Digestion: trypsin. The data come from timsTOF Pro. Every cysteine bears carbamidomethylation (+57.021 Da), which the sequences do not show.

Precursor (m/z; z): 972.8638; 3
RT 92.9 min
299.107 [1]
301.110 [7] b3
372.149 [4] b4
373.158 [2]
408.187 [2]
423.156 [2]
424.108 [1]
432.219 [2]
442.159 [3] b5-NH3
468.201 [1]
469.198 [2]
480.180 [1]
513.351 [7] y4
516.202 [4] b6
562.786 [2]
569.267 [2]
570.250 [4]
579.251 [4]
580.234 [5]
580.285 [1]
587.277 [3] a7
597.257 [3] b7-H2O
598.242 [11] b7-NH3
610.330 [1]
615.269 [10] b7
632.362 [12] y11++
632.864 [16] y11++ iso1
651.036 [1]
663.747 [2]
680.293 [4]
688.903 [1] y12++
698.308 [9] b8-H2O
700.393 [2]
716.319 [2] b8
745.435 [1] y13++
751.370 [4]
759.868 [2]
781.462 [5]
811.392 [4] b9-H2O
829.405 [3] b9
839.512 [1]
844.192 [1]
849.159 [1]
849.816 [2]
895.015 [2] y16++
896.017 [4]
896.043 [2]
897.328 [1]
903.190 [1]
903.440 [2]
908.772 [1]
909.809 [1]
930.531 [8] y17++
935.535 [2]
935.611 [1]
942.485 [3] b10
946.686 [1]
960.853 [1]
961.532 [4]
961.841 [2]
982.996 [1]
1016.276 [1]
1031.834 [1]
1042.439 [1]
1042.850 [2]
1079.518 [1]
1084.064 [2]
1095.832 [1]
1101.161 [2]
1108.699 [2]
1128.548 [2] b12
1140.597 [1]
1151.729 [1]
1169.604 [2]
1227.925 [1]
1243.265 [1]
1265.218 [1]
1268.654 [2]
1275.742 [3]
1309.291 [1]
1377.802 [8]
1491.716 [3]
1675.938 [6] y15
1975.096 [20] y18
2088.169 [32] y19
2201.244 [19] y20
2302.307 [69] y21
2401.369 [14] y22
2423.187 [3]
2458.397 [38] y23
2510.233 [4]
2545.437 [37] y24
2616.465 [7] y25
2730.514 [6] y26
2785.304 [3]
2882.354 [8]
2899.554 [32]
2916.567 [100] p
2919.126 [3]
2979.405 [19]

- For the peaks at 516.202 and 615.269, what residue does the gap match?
  The step is 99.067; valine (V) has residue mass 99.068 and matches it.

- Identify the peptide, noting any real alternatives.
  EGNASGVTLLDALDAILPPSRPTDKPLR
Certainty: 99%
Also possible: none found

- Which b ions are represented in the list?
  b3, b4, b6, b7, b8, b9, b10 and b12.

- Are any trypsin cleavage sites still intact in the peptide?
  Zero missed sites.

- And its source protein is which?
  Elongation factor 1-alpha (LOC113062123, A0A6P6LSP7, Carassius auratus), residues 220 to 247; the same sequence is also encoded elsewhere (other genes: 2).